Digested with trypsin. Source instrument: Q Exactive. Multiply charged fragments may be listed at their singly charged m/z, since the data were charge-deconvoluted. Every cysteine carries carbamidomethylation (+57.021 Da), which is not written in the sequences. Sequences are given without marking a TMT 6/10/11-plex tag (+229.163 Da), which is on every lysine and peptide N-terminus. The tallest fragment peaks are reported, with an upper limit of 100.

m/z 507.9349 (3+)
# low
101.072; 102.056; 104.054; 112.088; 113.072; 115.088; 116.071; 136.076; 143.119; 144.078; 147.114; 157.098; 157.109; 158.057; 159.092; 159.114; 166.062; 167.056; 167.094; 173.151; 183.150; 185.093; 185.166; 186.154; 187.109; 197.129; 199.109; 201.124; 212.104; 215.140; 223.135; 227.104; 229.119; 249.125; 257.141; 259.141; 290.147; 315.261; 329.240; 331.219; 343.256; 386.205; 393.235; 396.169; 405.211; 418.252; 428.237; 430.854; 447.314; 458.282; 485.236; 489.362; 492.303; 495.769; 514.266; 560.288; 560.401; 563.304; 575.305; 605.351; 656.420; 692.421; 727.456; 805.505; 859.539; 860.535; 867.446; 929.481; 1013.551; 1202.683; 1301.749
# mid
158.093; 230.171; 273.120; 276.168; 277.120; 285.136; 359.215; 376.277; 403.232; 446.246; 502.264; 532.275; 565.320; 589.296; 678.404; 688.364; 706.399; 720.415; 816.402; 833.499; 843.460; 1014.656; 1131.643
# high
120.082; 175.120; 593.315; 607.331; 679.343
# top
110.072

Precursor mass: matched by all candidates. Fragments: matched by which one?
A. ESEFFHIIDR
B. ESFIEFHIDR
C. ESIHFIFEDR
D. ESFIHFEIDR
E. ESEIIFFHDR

Candidate D.

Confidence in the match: 99%
Annotation: [(175.120, "y1"), (290.147, "y2"), (403.232, "y3"), (532.275, "y4"), (679.343, "y5"), (816.402, "y6"), (929.481, "y7"), (359.215, "b1"), (446.246, "b2"), (593.315, "b3"), (706.399, "b4"), (843.460, "b5"), (495.769, "b6 2+"), (560.288, "b7 2+"), (157.109, "y1-H2O"), (158.093, "y1-NH3"), (273.120, "y2-NH3"), (386.205, "y3-NH3"), (514.266, "y4-H2O"), (428.237, "b2-H2O"), (575.305, "b3-H2O"), (331.219, "a1"), (418.252, "a2"), (565.320, "a3"), (678.404, "a4"), (502.264, "prec-NH3 3+"), (201.124, "internal ID-CO"), (229.119, "internal ID"), (249.125, "internal FE-CO"), (257.141, "internal HF-CO"), (277.120, "internal FE"), (285.136, "internal HF"), (102.056, "E immonium"), (110.072, "H immonium"), (112.088, "R-NH3 immonium"), (120.082, "F immonium"), (230.171, "whole tag")]